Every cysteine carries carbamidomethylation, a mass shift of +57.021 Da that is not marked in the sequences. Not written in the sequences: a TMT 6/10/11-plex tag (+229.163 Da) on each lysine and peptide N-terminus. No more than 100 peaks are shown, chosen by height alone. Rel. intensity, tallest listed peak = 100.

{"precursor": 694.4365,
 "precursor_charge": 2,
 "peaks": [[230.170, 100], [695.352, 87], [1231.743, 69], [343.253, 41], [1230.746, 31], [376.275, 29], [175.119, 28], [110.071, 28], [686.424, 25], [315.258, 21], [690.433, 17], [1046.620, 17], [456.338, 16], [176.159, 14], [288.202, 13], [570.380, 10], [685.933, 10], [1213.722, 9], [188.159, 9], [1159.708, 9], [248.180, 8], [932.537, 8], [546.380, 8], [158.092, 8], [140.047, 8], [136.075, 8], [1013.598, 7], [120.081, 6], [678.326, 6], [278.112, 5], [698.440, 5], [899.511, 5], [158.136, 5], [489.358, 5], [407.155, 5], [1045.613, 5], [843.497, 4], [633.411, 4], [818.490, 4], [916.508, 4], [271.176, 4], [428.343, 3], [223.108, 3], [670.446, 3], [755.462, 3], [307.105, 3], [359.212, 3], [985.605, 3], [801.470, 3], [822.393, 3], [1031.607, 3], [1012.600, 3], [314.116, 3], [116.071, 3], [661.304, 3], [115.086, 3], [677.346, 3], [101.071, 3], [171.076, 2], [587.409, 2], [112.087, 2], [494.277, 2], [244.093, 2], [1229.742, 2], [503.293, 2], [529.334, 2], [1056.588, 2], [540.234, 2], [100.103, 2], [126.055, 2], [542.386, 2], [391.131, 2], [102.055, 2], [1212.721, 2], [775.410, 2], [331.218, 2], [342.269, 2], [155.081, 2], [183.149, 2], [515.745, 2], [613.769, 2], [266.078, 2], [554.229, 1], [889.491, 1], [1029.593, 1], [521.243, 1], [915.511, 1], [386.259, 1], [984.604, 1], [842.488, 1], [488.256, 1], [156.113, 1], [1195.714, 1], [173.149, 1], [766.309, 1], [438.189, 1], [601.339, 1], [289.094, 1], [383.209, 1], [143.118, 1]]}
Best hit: LLNQGSGIK 99%
PTMs: only the fixed ones
Mass error: -1.2 ppm
Intensity explained: 37%
Protein match: Voltage-dependent L-type calcium channel subunit alpha (NEMVEDRAFT_v1g88037, A7RNU9)
Position in protein: 1260-1268
Neutral mass: 1386.858 Da
Order not shown by the fragments: none
Peak identities: 230.17 -> tag ion, 343.25 -> b1, 376.28 -> y1, 315.26 -> a1, 690.43 -> y5, 456.34 -> b2, 570.38 -> b3, 932.54 -> y7, 546.38 -> y3, 698.44 -> b4, 899.51 -> b7, 489.36 -> y2, 1045.61 -> y8, 633.41 -> y4, 818.49 -> y6, 428.34 -> a2, 670.45 -> a4, 755.46 -> b5, 801.47 -> y6-NH3, 1012.60 -> b8, 101.07 -> imm Q, 542.39 -> a3, 915.51 -> y7-NH3, 984.60 -> a8, 842.49 -> b6

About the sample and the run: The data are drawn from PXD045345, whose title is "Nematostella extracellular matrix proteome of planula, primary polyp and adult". The sample was sourced from Nematostella vectensis. The sample: material: decellularized mesoglea (extracellular matrix). The peptides result from digestion with trypsin. Measurements were performed with Q Exactive as the instrument.